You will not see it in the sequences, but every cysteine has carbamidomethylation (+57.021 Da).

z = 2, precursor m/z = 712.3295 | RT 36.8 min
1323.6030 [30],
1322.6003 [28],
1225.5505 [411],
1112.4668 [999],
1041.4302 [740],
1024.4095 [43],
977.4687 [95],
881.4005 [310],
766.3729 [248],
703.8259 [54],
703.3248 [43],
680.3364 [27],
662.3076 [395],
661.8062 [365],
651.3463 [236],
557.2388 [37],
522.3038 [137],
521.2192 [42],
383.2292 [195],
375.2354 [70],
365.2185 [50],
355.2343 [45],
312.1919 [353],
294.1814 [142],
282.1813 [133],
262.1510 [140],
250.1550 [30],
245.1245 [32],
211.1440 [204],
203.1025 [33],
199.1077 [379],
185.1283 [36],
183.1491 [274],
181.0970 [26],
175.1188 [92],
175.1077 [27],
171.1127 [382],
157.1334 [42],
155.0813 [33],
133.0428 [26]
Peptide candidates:
#1 TPLACDDEFISR (confidence 99%)
Elemental formula: C60H94N16O22S | Mass error: -0.3 ppm | Residues the ladder does not order: none
Marked peaks: y1 +R = 175.1188; y2 +S = 262.1510; y3 +I = 375.2354; y4 +F = 522.3038; y5 +E = 651.3463; y6 +D = 766.3729; y7 +D = 881.4005; y8 +C = 1041.4302; y8++ = 521.2192; y9 +A = 1112.4668; y10 +L = 1225.5505; y11 +P = 1322.6003; y11++ = 661.8062; b2 +TP = 199.1077; b3 +L = 312.1919; b4 +A = 383.2292; y2-NH3 = 245.1245; y8-NH3 = 1024.4095; b2-H2O = 181.0970; b3-H2O = 294.1814; b4-H2O = 365.2185; a2 = 171.1127; a4 = 355.2343; parent-H2O++ = 703.3248; int. LA-CO = 157.1334; int. PL-CO = 183.1491; int. LA = 185.1283; int. PL = 211.1440; int. PLA = 282.1813; int. PLACD = 557.2388; imm C(cam) = 133.0428; y11++ isotope = 662.3076; parent-H2O++ isotope = 703.8259; y11 isotope = 1323.6030

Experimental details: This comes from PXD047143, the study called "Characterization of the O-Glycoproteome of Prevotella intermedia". Derived from Prevotella intermedia ATCC 25611 = DSM 20706. Recorded for this sample: strain: ATCC 25611. The sample was digested using trypsin. Instrument for these spectra: Orbitrap Fusion Lumos.